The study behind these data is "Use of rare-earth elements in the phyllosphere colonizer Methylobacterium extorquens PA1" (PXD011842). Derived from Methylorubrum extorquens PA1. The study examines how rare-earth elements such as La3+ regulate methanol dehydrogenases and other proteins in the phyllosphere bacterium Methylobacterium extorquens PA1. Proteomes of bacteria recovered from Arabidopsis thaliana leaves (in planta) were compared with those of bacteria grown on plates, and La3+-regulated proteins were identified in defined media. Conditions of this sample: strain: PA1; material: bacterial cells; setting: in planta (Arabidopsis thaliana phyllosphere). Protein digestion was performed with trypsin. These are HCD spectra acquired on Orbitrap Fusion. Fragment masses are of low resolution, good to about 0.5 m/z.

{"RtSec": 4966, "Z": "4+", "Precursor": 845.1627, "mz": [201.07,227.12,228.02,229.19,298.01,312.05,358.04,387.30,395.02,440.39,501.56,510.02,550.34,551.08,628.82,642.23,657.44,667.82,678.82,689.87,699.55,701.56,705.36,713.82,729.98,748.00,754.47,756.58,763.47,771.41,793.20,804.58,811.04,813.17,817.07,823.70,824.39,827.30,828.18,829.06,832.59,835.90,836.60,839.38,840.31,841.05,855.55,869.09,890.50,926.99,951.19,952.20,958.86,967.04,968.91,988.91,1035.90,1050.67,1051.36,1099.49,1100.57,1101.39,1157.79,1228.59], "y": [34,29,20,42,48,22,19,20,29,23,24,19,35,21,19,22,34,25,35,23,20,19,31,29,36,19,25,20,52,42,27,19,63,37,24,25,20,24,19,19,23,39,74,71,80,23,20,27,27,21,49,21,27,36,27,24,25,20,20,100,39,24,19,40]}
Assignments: 201.07 a2 | 229.19 b2 | 550.34 y10²⁺ | 642.23 y18³⁺ | 657.44 y12²⁺ | 713.82 y13²⁺ | 763.47 b15²⁺ | 771.41 y14²⁺ | 813.17 b16²⁺ | 841.05 p-H2O⁴⁺ | 926.99 y17²⁺ | 951.19 y27³⁺ | 988.91 y28³⁺ | 1050.67 y30³⁺ | 1099.49 y10 | 1100.57 y10 M+1 | 1228.59 b12
Best hit: VEDALSAARDEAPEAVVLDITLPDGSGHDVC[Carbamidomethyl]R [probable]
Modified residues: carbamidomethylation on C31
Formula: C141H229N41O53S
Theoretical neutral mass: 3376.6205 Da
Matched intensity: 32%
Bonds covered: 11 of 31
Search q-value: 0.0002
Neutral mass: 3376.622 Da
Order taken from the database: V1-E2, D3-A4, S6-A12, P13-E14, V17-L18, T21-L22, P23-R32